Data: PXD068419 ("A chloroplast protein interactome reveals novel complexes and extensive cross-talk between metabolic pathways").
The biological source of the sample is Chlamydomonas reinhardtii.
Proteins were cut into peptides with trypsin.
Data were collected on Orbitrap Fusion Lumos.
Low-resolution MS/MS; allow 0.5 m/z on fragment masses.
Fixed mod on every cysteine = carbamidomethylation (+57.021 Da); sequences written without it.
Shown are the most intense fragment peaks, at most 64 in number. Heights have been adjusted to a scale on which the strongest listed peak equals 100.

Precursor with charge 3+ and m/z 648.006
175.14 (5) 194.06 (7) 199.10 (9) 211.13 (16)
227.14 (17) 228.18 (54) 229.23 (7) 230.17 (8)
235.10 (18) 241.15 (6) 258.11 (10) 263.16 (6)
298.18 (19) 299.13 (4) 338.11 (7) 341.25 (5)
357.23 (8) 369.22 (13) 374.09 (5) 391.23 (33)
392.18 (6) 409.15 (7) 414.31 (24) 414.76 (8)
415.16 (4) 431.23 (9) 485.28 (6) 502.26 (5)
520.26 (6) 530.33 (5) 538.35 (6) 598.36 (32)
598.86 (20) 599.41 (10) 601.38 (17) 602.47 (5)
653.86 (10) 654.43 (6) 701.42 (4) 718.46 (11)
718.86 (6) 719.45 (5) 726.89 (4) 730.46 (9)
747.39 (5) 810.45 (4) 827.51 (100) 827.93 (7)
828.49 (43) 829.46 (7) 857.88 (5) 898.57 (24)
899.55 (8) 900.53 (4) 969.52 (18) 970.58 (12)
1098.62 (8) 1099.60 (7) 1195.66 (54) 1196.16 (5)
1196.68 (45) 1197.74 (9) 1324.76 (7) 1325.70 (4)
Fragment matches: y(1) (175.14) | y(3) (431.23) | y(4) (530.33) | y(5) (601.38) | y(6) (730.46) | y(7) (827.51) | y(8) (898.57) | y(9) (969.52) | y(10) (1098.62) | y(11) (1195.66) | y(11)²⁺ (598.36) | y(12) (1324.76) | y(13)²⁺ (726.89) | y(15)²⁺ (857.88) | b(2) (228.18) | b(3) (391.23) | b(6) (747.39) | y(7)-NH3 (810.45) | y(12)-H2O²⁺ (653.86) | b(2)-NH3 (211.13) | y(3)-NH3 or y(7)²⁺ (414.31) | b(3) M+1 (392.18) | y(5) M+1 (602.47) | y(8) M+1 (899.55) | y(9) M+1 (970.58) | y(12) M+1 (1325.70)
Interpretation: VQYVQEPEAAPEAVKQR
Assignment confidence: 99%
Alternatives: nothing close
Modifications: none
Formula: C85H136N24O28
Bond coverage: 14 of 16
Protein match: Ocp3 (OCP3, B0F9V8)
Protein positions: 447-463
Species: Chlamydomonas reinhardtii
Measured neutral mass: 1940.996 Da
Residues whose order the peaks leave open: V1-Q2, K15-Q16